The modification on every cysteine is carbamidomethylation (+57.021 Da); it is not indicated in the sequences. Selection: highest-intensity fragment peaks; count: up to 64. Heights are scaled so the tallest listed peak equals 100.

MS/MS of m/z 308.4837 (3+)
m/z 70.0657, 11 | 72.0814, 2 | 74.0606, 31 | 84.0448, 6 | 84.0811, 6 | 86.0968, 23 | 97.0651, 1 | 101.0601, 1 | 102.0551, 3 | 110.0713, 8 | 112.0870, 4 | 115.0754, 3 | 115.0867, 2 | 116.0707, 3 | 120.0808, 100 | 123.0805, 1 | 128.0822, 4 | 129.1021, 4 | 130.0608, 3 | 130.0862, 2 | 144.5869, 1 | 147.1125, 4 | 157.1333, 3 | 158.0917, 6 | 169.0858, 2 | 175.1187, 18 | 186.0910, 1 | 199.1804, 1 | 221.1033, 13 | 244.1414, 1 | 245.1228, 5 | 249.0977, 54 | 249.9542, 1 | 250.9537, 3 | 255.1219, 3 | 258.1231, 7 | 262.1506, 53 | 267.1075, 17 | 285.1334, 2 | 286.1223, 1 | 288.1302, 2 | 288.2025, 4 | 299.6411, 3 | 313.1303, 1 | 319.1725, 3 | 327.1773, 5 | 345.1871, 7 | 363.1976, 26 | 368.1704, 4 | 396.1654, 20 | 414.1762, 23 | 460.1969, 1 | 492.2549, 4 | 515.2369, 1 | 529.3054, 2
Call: EHFFTSR (highly likely, 95%)
Modifications: none
Calculated monoisotopic mass: 922.4297 Da
Mass error: -0.5 ppm
Cleavages seen: 5 of 6
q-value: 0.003
Source protein: Signal-induced proliferation-associated 1-like protein 1 (Sipa1l1, Q8C0T5)
Location: 1574-1580
Annotated peaks: y1 (175.1187) | y2 (262.1506) | y3 (363.1976) | b2 (267.1075) | b3 (414.1762) | y1-NH3 (158.0917) | y2-H2O (244.1414) | y2-NH3 (245.1228) | y3-H2O (345.1871) | y4-H2O (492.2549) | b2-H2O (249.0977) | b3-H2O (396.1654) | a1 (102.0551) | int HF (285.1334) | immonium T (74.0606) | immonium E-H2O (84.0448) | immonium H (110.0713) | immonium R-NH3 (112.0870) | immonium F (120.0808)

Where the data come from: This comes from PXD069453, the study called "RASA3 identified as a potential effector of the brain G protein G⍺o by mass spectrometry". The sample material stems from Mus musculus. Experimental condition: material: whole brain lysate immunoprecipitate; treatment: control IgG IP; extract: gel plug in-gel tryptic digest. Digestion protease: trypsin. Recorded on Q Exactive Plus.